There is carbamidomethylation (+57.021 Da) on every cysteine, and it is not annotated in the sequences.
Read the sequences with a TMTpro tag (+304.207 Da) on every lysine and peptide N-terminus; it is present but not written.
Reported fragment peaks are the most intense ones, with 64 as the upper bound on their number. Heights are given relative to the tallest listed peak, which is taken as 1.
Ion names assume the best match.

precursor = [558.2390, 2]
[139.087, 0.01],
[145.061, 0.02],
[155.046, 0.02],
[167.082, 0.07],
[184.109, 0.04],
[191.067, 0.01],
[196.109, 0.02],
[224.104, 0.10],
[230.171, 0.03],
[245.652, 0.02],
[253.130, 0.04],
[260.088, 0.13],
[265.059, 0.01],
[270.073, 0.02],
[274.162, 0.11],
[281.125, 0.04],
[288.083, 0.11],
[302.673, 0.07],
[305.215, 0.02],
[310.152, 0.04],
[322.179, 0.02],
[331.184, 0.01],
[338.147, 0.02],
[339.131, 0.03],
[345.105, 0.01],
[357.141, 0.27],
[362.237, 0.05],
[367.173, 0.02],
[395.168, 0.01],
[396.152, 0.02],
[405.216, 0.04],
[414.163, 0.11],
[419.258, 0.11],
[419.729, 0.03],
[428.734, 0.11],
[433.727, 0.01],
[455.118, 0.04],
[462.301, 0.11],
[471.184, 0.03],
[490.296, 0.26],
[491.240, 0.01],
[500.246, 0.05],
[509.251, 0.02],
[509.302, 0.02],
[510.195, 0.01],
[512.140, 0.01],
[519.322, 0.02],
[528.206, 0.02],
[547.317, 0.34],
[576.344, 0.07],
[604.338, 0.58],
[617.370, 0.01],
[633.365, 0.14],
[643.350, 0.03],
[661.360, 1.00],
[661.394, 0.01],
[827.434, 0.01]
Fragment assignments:
| m/z | ion |
|---|---|
| 191.07 | y2 +GD |
| 455.12 | y4 +PS(ph) |
| 512.14 | y5 +G |
| 362.24 | b1 +G |
| 419.26 | b2 +G |
| 490.30 | b3 +A |
| 547.32 | b4 +G |
| 604.34 | b5 +G |
| 661.36 | b6 +G |
| 260.09 | y3-H3PO4 |
| 357.14 | y4-H3PO4 |
| 414.16 | y5-H3PO4 |
| 471.18 | y6-H3PO4 |
| 528.21 | y7-H3PO4 |
| 643.35 | b6-H2O |
| 827.43 | b8-H3PO4 |
| 462.30 | a3 |
| 519.32 | a4 |
| 576.34 | a5 |
| 633.37 | a6 |
| 509.25 | p-H3PO4²⁺ |
| 265.06 | int. PS(ph) |
| 305.22 | intact tag |
Candidate peptides: {"GGAGGGPS(ph)GD": 0.99}
Modifications: phosphorylation on S8
Calculated mass: 1114.4617 Da
Matched intensity: 74%
Bonds covered: 7 of 9
Protein match: Neurogranin (Nrgn, P60761)
Protein positions: 69-78
Protein's organism: Mus musculus

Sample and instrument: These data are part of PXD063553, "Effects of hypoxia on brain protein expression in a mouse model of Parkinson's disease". Sample from Mus musculus. Experimental condition: strain: C57BL/6J; material: substantia nigra; extract: phosphopeptide enrichment (Fe-NTA); method: TMTpro multiplex, Orbitrap LC-MS/MS; mixed conditions: alpha-synuclein monomer or preformed fibril injection, normoxia (21% oxygen) or hypoxia (11% oxygen). Protease used: trypsin. Which fragmentation method? HCD.